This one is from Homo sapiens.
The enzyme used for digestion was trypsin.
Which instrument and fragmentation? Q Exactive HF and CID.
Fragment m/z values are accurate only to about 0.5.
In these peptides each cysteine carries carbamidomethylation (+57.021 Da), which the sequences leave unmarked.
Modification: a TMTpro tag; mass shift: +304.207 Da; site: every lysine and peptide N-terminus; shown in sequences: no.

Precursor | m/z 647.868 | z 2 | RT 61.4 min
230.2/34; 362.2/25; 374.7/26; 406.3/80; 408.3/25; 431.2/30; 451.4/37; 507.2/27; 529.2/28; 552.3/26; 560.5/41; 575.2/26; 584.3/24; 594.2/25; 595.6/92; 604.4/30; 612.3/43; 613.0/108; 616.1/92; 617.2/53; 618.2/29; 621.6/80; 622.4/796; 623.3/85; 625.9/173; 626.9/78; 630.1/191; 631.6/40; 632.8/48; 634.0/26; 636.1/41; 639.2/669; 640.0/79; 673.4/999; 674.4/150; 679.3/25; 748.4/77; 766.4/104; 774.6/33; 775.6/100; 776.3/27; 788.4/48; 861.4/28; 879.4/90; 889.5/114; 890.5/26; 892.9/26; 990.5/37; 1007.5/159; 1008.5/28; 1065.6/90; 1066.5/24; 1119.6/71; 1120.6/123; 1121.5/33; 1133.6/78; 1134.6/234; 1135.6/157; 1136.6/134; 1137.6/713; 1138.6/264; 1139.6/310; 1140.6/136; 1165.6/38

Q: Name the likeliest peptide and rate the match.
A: TTDGSLQIR (prob. 0.99)

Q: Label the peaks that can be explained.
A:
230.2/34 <none>; 362.2/25 <none>; 374.7/26 <none>; 406.3/80 <b1>; 408.3/25 <none>; 431.2/30 <none>; 451.4/37 <none>; 507.2/27 <b2>; 529.2/28 <y4>; 552.3/26 <none>; 560.5/41 <none>; 575.2/26 <none>; 584.3/24 <none>; 594.2/25 <none>; 595.6/92 <none>; 604.4/30 <b3-H2O>; 612.3/43 <none>; 613.0/108 <none>; 616.1/92 <none>; 617.2/53 <none>; 618.2/29 <none>; 621.6/80 <none>; 622.4/796 <b3>; 623.3/85 <b3 isotope>; 625.9/173 <none>; 626.9/78 <none>; 630.1/191 <none>; 631.6/40 <none>; 632.8/48 <none>; 634.0/26 <none>; 636.1/41 <none>; 639.2/669 <precursor-H2O 2+>; 640.0/79 <none>; 673.4/999 <y6>; 674.4/150 <y6 isotope>; 679.3/25 <b4>; 748.4/77 <b5-H2O>; 766.4/104 <b5>; 774.6/33 <none>; 775.6/100 <none>; 776.3/27 <none>; 788.4/48 <y7>; 861.4/28 <b6-H2O>; 879.4/90 <b6>; 889.5/114 <y8>; 890.5/26 <y8 isotope>; 892.9/26 <none>; 990.5/37 <b7-NH3>; 1007.5/159 <b7>; 1008.5/28 <b7 isotope>; 1065.6/90 <none>; 1066.5/24 <none>; 1119.6/71 <none>; 1120.6/123 <b8>; 1121.5/33 <b8 isotope>; 1133.6/78 <none>; 1134.6/234 <none>; 1135.6/157 <none>; 1136.6/134 <none>; 1137.6/713 <none>; 1138.6/264 <none>; 1139.6/310 <none>; 1140.6/136 <none>; 1165.6/38 <none>

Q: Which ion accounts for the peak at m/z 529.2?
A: Peak m/z 529.2 -> y4: the last 4 residues (LQIR), charge 1+.

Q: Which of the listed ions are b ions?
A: b1, b2, b3, b4, b5, b6, b7 and b8.

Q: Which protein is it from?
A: Fragile X messenger ribonucleoprotein 1 (FMR1, Q06787), residues 573 to 581.